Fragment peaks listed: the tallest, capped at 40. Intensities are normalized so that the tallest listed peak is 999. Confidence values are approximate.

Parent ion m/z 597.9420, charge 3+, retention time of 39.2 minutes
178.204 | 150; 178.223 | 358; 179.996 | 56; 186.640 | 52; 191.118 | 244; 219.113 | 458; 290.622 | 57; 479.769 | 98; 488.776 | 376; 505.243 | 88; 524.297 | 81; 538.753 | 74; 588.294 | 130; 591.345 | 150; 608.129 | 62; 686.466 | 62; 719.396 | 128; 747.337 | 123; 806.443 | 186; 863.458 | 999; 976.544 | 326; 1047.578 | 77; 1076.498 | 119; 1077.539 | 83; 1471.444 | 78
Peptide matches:
1. GSEEDVVSK(+114.04)NQGDSAR (0.90)
Formula: C69H114N24O32
Calculated mass: 1790.8031 Da
Cleavages seen: 4 of 15
Source protein: ORC ubiquitin ligase 1 (OBI1, Q5W0B1)
Species: Homo sapiens
Precursor neutral mass: 1790.804 Da
Peaks accounted for:
ion	m/z
y5	505.243
y9++	538.753
y10++	588.294
y7	747.337
y9	1076.498

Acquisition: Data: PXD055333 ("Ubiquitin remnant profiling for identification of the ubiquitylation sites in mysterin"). Organism: Homo sapiens. Sample details: strain: HEK293T; material: cells; extract: K-ε-GG ubiquitin remnant peptide enrichment. Protein cleavage by trypsin. Mass spectrometer: Orbitrap Fusion Lumos. Fragmentation method: HCD.